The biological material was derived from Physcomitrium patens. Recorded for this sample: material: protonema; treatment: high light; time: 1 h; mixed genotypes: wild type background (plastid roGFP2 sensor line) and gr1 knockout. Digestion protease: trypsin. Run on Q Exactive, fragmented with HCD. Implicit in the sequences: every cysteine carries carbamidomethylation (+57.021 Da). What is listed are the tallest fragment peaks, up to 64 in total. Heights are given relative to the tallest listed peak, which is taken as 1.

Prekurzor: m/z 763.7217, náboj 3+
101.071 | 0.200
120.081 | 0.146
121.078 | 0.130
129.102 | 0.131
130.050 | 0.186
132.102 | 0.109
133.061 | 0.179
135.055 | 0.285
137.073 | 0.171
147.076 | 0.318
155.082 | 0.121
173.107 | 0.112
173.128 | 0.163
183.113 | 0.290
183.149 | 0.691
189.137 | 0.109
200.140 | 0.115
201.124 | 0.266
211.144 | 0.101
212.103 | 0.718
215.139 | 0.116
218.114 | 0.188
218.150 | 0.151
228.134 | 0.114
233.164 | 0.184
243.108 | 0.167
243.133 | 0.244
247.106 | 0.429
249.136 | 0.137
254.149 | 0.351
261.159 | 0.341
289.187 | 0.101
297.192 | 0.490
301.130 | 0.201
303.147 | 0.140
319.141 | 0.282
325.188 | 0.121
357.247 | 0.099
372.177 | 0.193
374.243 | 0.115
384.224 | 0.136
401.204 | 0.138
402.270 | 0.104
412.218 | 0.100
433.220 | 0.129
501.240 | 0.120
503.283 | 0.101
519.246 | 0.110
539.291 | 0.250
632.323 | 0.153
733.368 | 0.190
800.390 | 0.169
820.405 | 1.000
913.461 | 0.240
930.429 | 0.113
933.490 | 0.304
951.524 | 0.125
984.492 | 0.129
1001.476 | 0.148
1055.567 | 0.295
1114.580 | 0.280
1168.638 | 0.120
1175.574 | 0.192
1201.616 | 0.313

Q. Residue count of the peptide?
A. Residue count: 22.

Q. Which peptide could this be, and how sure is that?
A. VTALEAESEALNQLSTDDLAAK
ID confidence: confident, 99%

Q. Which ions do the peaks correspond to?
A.
- 101.07: Q immonium
- 129.10: y1-H2O
- 173.13: a2
- 183.11: b2-H2O
- 200.14: y2-H2O
- 201.12: b2
- 218.15: y2
- 254.15: b3-H2O
- 289.19: y3
- 401.20: int SEAL
- 402.27: y4
- 632.32: y6
- 733.37: y7
- 820.41: y8
- 930.43: b9
- 933.49: y9
- 1001.48: b10
- 1175.57: y11

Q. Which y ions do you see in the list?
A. y2, y3, y4, y6, y7, y8, y9 and y11.

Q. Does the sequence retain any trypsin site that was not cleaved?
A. Zero.

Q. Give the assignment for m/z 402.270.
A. Ion y4 is the peak at m/z 402.270: the last 4 residues (LAAK), charge 1+.

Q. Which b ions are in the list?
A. b2, b9 and b10.